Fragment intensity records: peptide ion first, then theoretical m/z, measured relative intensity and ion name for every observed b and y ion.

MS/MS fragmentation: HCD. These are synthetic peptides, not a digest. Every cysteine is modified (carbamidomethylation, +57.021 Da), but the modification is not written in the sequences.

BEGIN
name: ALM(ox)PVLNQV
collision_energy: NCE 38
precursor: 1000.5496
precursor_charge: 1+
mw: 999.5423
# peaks
185.128;0.83 <b2>
246.145;0.28 <y2>
332.164;1.00 <b3>
360.188;0.15 <y3>
473.272;0.10 <y4>
528.285;0.22 <b5>
669.393;0.14 <y6>
END

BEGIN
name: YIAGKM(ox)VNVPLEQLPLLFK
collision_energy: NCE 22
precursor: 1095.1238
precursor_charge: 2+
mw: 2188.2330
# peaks
533.308;0.18 <b5>
617.402;0.45 <y5>
680.344;0.12 <b6>
779.412;0.17 <b7>
786.926;0.09 <b14(2+)>
835.453;0.09 <b15(2+)>
858.545;0.13 <y7>
921.531;0.27 <y16(2+)>
948.537;0.17 <b17(2+)>
957.050;0.50 <y17(2+)>
992.523;0.78 <b9>
1022.071;0.17 <b18(2+)>
1197.724;1.00 <y10>
1410.836;0.20 <y12>
1509.904;0.12 <y13>
1572.845;0.30 <b14>
1656.939;0.18 <y14>
END

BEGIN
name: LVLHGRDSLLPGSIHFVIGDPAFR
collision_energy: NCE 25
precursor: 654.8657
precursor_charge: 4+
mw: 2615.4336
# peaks
175.119;0.15 <y1>
213.160;0.61 <b2>
396.230;0.09 <b7(2+)>
490.277;0.93 <y4>
496.288;0.40 <b9(2+)>
504.937;0.22 <y14(3+)>
511.277;0.08 <y9(2+)>
532.639;0.38 <b15(3+)>
552.830;1.00 <b10(2+)>
579.806;0.11 <y10(2+)>
581.662;0.67 <b16(3+)>
614.684;0.47 <b17(3+)>
652.379;0.32 <b18(3+)>
662.326;0.37 <y6>
671.386;0.70 <b19(3+)>
673.383;0.21 <b13(2+)>
708.375;0.10 <y13(2+)>
709.729;0.37 <b20(3+)>
718.720;0.19 <y20(3+)>
756.902;0.99 <y14(2+)>
764.406;0.29 <y21(3+)>
775.410;0.47 <y7>
798.454;0.20 <b15(2+)>
802.101;0.47 <y22(3+)>
813.444;0.18 <y15(2+)>
1021.547;0.19 <y9>
END

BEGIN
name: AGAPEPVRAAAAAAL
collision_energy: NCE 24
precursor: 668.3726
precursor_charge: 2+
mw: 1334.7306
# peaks
129.066;0.01 <b2>
132.102;0.07 <y1>
200.103;0.03 <b3>
203.139;0.24 <y2>
274.176;0.06 <y3>
297.156;0.01 <b4>
345.213;0.04 <y4>
416.250;0.02 <y5>
425.233;0.01 <b9(2+)>
426.198;0.06 <b5>
455.777;0.01 <y10(2+)>
460.751;0.04 <b10(2+)>
487.287;0.01 <y6>
496.270;0.25 <b11(2+)>
531.788;0.82 <b12(2+)>
567.307;1.00 <b13(2+)>
568.825;0.42 <y12(2+)>
602.825;0.38 <b14(2+)>
604.343;0.03 <y13(2+)>
622.320;0.01 <b7>
714.426;0.02 <y8>
778.421;0.02 <b8>
813.494;0.01 <y9>
849.458;0.02 <b9>
910.547;0.11 <y10>
920.495;0.06 <b10>
991.532;0.10 <b11>
1039.589;0.01 <y11>
1062.569;0.16 <b12>
1133.606;0.21 <b13>
1136.642;0.04 <y12>
1204.643;0.06 <b14>
END

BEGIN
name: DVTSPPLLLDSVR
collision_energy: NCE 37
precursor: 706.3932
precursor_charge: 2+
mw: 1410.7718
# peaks
175.119;0.13 <y1>
215.103;0.38 <b2>
274.187;0.02 <y2>
316.150;0.11 <b3>
361.219;0.40 <y3>
403.182;0.01 <b4>
456.779;0.29 <y8(2+)>
476.246;0.12 <y4>
505.306;0.86 <y9(2+)>
589.330;0.24 <y5>
702.414;0.33 <y6>
815.499;0.20 <y7>
823.456;0.01 <b8>
912.551;0.82 <y8>
1009.604;1.00 <y9>
1096.636;0.26 <y10>
1197.684;0.20 <y11>
END

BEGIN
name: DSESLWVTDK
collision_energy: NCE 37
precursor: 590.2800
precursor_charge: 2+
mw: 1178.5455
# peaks
147.113;0.52 <y1>
203.066;0.33 <b2>
262.140;0.40 <y2>
332.109;0.10 <b3>
363.187;1.00 <y3>
419.141;0.07 <b4>
462.256;0.59 <y4>
648.335;0.55 <y5>
761.419;0.17 <y6>
848.451;0.39 <y7>
977.494;0.11 <y8>
END

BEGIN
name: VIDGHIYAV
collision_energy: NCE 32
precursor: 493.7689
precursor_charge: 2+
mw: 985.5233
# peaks
118.086;1.00 <y1>
189.123;0.61 <y2>
213.160;0.52 <b2>
318.179;0.08 <b6(2+)>
328.187;0.05 <b3>
522.267;0.95 <b5>
602.330;0.10 <y5>
635.351;0.80 <b6>
659.351;0.10 <y6>
774.378;0.89 <y7>
798.414;0.50 <b7>
869.452;0.42 <b8>
887.462;0.32 <y8>
END

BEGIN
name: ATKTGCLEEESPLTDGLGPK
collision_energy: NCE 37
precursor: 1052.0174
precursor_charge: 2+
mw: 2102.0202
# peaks
147.113;0.14 <y1>
173.092;0.06 <b2>
244.166;0.36 <y2>
301.187;1.00 <y3>
402.235;0.19 <b4>
414.271;0.19 <y4>
471.293;0.99 <y5>
586.320;0.28 <y6>
687.367;0.33 <y7>
732.371;0.07 <b7>
897.504;0.71 <y9>
930.438;0.07 <b18(2+)>
965.975;0.10 <y18(2+)>
984.536;0.38 <y10>
990.456;0.06 <b9>
1016.499;0.06 <y19(2+)>
1113.579;0.24 <y11>
1119.499;0.09 <b10>
1206.531;0.06 <b11>
1242.621;0.28 <y12>
1371.664;0.28 <y13>
1484.748;0.13 <y14>
1701.800;0.11 <y16>
1802.848;0.09 <y17>
END

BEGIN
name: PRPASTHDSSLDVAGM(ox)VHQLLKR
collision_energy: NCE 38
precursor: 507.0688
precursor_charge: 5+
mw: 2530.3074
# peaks
175.119;0.51 <y1>
254.161;0.18 <b2>
303.214;0.12 <y2>
366.546;0.05 <y9(3+)>
374.198;0.14 <b7(2+)>
397.753;0.33 <y6(2+)>
416.298;0.11 <y3>
422.251;0.05 <b4>
431.712;0.67 <b8(2+)>
447.288;0.15 <y7(2+)>
475.228;0.34 <b9(2+)>
509.283;0.06 <b5>
518.744;0.49 <b10(2+)>
520.805;0.07 <y8(2+)>
529.382;0.18 <y4>
549.316;0.32 <y9(2+)>
575.286;0.09 <b11(2+)>
584.835;0.38 <y10(2+)>
610.331;0.14 <b6>
632.799;1.00 <b12(2+)>
657.441;0.38 <y5>
747.390;0.11 <b7>
794.500;0.36 <y6>
893.568;0.12 <y7>
END